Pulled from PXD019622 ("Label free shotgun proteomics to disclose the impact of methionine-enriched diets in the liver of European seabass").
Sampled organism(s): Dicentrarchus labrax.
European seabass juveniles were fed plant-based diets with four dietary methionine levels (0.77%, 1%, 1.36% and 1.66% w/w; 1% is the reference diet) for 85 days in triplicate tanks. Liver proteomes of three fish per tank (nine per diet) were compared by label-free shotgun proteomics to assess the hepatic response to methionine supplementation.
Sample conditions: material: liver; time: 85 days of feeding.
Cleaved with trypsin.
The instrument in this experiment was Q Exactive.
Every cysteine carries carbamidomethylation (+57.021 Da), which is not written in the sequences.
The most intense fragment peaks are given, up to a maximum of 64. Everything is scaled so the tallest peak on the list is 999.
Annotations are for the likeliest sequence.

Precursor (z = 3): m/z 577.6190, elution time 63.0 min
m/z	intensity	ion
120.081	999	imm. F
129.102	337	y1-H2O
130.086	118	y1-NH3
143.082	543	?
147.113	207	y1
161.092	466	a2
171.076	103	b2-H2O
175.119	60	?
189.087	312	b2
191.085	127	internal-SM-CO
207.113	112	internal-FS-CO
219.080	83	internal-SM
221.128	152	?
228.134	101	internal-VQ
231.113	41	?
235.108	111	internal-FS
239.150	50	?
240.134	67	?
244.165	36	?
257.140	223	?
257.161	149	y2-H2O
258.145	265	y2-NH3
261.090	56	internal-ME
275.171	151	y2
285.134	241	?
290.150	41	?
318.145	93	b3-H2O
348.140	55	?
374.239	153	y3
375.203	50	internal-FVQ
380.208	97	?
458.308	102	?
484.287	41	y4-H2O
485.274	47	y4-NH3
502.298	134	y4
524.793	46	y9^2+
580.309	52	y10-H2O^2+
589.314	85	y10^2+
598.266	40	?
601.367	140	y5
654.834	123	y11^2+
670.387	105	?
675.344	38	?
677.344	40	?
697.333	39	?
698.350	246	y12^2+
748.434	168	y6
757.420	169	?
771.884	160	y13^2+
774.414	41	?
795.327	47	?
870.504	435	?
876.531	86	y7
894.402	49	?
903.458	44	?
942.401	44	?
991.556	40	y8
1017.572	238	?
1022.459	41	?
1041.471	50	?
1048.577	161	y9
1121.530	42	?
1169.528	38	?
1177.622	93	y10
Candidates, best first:
- STFSMEGDKFVQVQK (high, 99%)
PTMs: none; Monoisotopic mass: 1729.8345 Da; Mass error: +0.4 ppm; Share of listed intensity explained: 64%; Species: Dicentrarchus labrax; Order taken from the database: S1-T2